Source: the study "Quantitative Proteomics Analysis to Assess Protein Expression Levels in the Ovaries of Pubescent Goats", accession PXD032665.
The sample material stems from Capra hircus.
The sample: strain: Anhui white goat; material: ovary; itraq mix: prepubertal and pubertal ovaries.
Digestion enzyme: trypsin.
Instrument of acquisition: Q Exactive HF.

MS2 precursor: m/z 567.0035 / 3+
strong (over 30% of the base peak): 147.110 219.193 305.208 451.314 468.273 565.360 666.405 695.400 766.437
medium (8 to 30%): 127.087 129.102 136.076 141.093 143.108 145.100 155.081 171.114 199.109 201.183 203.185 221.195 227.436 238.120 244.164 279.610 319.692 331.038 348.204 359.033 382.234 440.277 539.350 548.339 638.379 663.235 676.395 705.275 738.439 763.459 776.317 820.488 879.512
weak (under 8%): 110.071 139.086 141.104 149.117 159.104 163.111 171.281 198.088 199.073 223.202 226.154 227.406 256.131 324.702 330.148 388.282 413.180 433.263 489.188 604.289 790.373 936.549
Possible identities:
* (itraq8)-YVAGALGPTNK(itraq8) [99%]
PTMs: an iTRAQ 8-plex tag on the N-terminus and an iTRAQ 8-plex tag on K11
Elemental formula: C63[13C]14H127N19[15N]2O21
Monoisotopic mass: 1697.9926 Da
Precursor error: -2.3 ppm
Matched intensity: 59%
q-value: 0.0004
Residues whose order the peaks leave open: V2-A3
Peak assignments:
ion	m/z
int GP-CO	127.087
imm. Y	136.076
int GP	155.081
int VA	171.114
int PT	199.109
y3-H2O++	324.702
y4++	382.234
a1	440.277
y1	451.314
b1	468.273
a2	539.350
y2-NH3	548.339
y2	565.360
b3	638.379
y3	666.405
b4	695.400
a5	738.439
y4	763.459
b5	766.437
y5	820.488
b6	879.512
b7	936.549